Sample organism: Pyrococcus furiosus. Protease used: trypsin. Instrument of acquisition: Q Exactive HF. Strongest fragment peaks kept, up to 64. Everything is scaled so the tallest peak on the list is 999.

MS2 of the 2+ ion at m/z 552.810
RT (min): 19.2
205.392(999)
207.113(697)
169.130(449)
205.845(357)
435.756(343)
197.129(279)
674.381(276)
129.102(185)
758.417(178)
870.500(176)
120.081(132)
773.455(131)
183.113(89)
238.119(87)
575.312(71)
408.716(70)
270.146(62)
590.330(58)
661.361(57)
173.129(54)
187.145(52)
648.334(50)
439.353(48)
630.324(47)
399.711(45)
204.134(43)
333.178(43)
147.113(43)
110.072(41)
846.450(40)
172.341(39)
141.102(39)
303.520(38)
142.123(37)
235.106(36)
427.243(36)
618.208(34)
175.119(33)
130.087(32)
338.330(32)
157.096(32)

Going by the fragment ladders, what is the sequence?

Given a precursor m/z of 552.810 and a charge of 2+, the neutral mass equals 1103.605 Da.

Beginning at water plus a proton (19.018), read the y ions from the C-terminus:
y1 147.113: +128.095 = K
y2 204.134: +57.021 = G
y3 333.178: +129.044 = E
y5 575.312: +242.134 = a mass that would fit E + L/I, or K + N
y6 674.381: +99.069 = V
y7 773.455: +99.074 = V
y8 870.500: +97.045 = P
Remainder from the last y ion to MH+: 234.11 = a mass that would fit A + Y, or F + S, or H + P

That gives <gap 234.11>PVV<gap 242.134>EGK; these steps do not settle the rest.

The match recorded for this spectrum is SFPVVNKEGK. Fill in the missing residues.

SF accounts for the 234.11 gap (calc. 234.100).
NK accounts for the 242.134 gap (calc. 242.138).
Peptide mass: 1103.598 Da (calculated).

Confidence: confident
Annotated peaks: 147.11 y1, 204.13 y2, 333.18 y3, 575.31 y5, 674.38 y6, 773.46 y7, 870.50 y8, 435.76 y8(2+), 235.11 b2, 129.10 y1-18, 130.09 y1-17, 427.24 y8-17(2+), 207.11 a2, 120.08 Imm-F